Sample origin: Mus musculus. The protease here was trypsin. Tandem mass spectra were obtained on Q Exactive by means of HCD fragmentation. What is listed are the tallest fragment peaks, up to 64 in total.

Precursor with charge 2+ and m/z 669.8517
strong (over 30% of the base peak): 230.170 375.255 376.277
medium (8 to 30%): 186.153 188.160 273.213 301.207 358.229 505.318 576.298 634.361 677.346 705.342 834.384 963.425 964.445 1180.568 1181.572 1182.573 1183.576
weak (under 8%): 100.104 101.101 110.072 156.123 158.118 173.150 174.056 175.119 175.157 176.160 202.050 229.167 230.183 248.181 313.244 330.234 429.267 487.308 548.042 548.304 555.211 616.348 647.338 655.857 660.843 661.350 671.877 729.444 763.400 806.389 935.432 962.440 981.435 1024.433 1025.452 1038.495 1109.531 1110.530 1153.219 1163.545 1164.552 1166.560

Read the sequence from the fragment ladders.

A precursor at m/z 669.8517 with charge 2+ means a neutral mass of 1337.689 Da.

y-ion series, C-terminus onward, starting at 19.018 (water plus a proton):
y1 376.277: +357.259 = K(+229.16)
y2 505.318: +129.041 = E
y3 634.361: +129.043 = E
y4 763.400: +129.039 = E
y6 1038.495: +275.095 = a gap that fits M(+15.99) + Q (order open)
Remaining mass between the last y ion and MH+: 300.20 = A with the terminal +229.16

b series (read from the N-terminus; start 1.007, a proton):
b1 301.207: +300.200 = A with the terminal +229.16
b2 358.229: +57.022 = G
b ion 576.298: +218.069 = a gap that fits A + M(+15.99), or M + S (order open)
b ion 705.342: +129.044 = E
b ion 834.384: +129.042 = E
b ion 963.425: +129.041 = E
What remains between the final b ion and the whole peptide (MH+, less water)? 357.26 = K(+229.16)

Reading, N- to C-terminus: [+229.1629]-AG(218.069 Da)EEEK[+229.1629] (unresolved stretches are given as masses).

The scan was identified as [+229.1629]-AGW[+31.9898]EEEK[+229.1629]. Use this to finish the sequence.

The gap of 218.069 is W[+31.9898], calculated 218.069.
Total: 1337.687 Da calculated, 1337.689 Da from the precursor.

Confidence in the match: fairly confident
Fragment matches:
mz,ion
230.17,whole tag
273.21,a1
301.21,b1
330.23,a2
358.23,b2
376.28,y1
487.31,y2-H2O
505.32,y2
548.30,a3
576.30,b3
616.35,y3-H2O
634.36,y3
660.84,precursor-H2O²⁺
677.35,a4
705.34,b4
763.40,y4
806.39,a5
834.38,b5
935.43,a6
963.43,b6
964.45,y5-NH3
1038.50,y6